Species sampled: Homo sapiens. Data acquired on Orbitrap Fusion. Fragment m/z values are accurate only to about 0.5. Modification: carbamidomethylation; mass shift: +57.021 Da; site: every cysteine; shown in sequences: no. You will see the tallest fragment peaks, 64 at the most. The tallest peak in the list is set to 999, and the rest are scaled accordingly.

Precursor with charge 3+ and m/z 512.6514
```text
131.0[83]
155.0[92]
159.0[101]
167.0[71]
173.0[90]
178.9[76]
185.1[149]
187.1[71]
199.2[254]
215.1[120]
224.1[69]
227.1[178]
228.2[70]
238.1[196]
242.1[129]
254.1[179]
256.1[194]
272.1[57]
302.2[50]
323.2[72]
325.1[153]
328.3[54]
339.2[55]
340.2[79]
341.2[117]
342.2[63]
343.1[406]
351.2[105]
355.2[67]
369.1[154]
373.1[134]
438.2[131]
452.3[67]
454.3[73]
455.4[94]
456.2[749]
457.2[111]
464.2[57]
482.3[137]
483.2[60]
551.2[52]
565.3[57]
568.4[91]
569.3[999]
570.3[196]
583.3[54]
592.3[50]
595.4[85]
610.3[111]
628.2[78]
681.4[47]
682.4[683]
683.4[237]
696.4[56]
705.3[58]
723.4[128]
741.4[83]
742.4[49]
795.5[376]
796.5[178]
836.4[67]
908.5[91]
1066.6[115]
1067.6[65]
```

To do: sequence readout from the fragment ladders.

Precursor: m/z 512.6514; charge: 3+; neutral mass: 1534.932 Da.

y series from the C-terminal end, starting value H2O + H+ (19.018):
y(n) 185.1: +166.1 = a gap, not read here
y(n) 242.1: +57.0 = G
y(n) 343.1: +101.0 = T
y(n) 456.2: +113.1 = L/I
y(n) 569.3: +113.1 = L/I
y(n) 682.4: +113.1 = L/I
y(n) 795.5: +113.1 = L/I
y(n) 908.5: +113.0 = L/I
y(n) 1066.6: +158.1 = a gap that may be A + S, or G + T (this step gives no order)
Last y ion to whole peptide (MH+): 469.3 = a gap, not read here

b ladder, read from the N-terminal end, beginning with a proton (1.007):
b2 159.0: +158.0 = a gap that may be A + S, or G + T (this step gives no order)
b3 272.1: +113.1 = L/I
b4 373.1: +101.0 = T
b(n) 628.2: +255.1 = a gap that may be R + V (this step gives no order)
b(n) 741.4: +113.2 = L/I

Given the precursor mass, the b ion at 373.1 and the y ion at 1066.6 break bonds that are 97.2 apart: P

Result: (158.0 Da)LTP(158.1 Da)LLLLLTG(166.1 Da), incomplete where a mass is shown. Any L could be I.

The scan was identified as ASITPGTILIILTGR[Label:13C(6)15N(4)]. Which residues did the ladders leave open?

158.0: AS, 158.069 by calculation
158.1: GT, 158.069 by calculation
166.1: R[Label:13C(6)15N(4)], 166.109 by calculation
Total: 1534.932 Da calculated, 1534.932 Da from the precursor.

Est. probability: 0.99
Peaks accounted for:
y5 569.3
y4 456.2
y6 682.4
y3 343.1
y7 795.5
y6 isotope 683.4
y5 isotope 570.3
b3-H2O 254.1
y7 isotope 796.5
y3-H2O 325.1
y1 185.1
b4 373.1
y4-H2O 438.2
y2 242.1
b8-H2O 723.4
y10 1066.6
y4 isotope 457.2
b7-H2O 610.3
b2 159.0
y8 908.5
b8 741.4
a2 131.0
b7 628.2
y1-H2O 167.0
y2-H2O 224.1
b5-H2O 452.3
b4-H2O 355.2
b9-H2O 836.4
y10 isotope 1067.6
b3 272.1
y5-H2O 551.2
b8 isotope 742.4